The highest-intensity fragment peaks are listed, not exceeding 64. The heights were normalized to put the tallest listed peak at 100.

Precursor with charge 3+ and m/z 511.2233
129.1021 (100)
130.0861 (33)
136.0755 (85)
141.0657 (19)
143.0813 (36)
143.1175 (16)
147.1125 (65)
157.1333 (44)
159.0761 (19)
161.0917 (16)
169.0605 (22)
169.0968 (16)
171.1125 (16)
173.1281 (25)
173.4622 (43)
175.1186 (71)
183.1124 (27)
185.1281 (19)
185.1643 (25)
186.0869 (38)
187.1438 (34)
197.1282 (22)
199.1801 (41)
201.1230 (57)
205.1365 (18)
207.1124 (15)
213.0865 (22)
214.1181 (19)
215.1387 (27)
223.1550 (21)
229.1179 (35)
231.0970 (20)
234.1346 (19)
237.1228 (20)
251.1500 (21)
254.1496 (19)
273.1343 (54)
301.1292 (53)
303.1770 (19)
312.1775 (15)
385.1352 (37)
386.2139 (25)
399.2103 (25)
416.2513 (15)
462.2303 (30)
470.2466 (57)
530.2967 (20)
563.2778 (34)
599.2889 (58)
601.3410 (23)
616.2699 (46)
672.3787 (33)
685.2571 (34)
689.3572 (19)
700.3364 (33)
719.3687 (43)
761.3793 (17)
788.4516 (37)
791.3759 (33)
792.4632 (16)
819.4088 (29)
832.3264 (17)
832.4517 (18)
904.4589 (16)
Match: HYPN(+0.98)GDFTEASHR (good, 90%)
Modifications: deamidation on N4; Calculated monoisotopic mass: 1530.6488 Da; Precursor error: -0.5 ppm; Observed mass: 1530.648 Da
Annotated peaks:
| m/z | ion |
|---|---|
| 175.12 | y(1) |
| 312.18 | y(2) |
| 399.21 | y(3) |
| 470.25 | y(4) |
| 599.29 | y(5) |
| 700.34 | y(6) |
| 616.27 | y(11)++ |
| 301.13 | b(2) |
| 685.26 | b(6) |
| 832.33 | b(7) |
| 273.13 | a(2) |
| 385.14 | int PN(+0.98)GD |
| 136.08 | imm(Y) |

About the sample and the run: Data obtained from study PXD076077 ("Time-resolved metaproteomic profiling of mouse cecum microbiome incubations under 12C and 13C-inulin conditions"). Cecal microbial cells incubated anaerobically at 37 °C in 10-fold diluted Gifu medium with 4 g/l inulin or U-13C-inulin; proteins trypsin-digested; label-free DDA LC-MS/MS on Orbitrap Fusion. Protein cleavage by trypsin. MS/MS on Orbitrap Fusion, fragmentation by HCD.